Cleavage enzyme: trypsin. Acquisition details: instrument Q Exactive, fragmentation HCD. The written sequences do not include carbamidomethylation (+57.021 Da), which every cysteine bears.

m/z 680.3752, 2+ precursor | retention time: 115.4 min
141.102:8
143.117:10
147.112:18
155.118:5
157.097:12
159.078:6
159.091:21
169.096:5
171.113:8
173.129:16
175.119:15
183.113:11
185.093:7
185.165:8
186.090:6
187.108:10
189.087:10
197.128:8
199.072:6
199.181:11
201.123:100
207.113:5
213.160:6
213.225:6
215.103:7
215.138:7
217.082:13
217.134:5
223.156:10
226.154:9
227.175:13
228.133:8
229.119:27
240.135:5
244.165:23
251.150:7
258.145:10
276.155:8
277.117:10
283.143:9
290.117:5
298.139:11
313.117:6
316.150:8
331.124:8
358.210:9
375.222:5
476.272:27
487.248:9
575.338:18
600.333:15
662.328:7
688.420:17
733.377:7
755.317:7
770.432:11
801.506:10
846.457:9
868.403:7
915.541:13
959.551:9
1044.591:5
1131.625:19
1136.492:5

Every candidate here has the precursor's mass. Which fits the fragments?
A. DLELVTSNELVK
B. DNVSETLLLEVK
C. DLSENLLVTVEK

Candidate C: DLSENLLVTVEK. The matched b and y ions number 3 for A, 2 for B and 12 for C.

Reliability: very strong
Annotated peaks: {"y1": 147.112, "y2": 276.155, "y3": 375.222, "y4": 476.272, "y5": 575.338, "y6": 688.420, "y7": 801.506, "y8": 915.541, "y9": 1044.591, "y10": 1131.625, "b2": 229.119, "b3": 316.150, "y2-H2O": 258.145, "b3-H2O": 298.139, "a2": 201.123, "int(LV-CO)": 185.165, "int(SE-CO)": 189.087, "int(SE-H2O)": 199.072, "int(LL-CO)": 199.181, "int(LV)": 213.160, "int(SE)": 217.082, "int(LL)": 227.175, "int(NL)": 228.133, "int(SEN)": 331.124}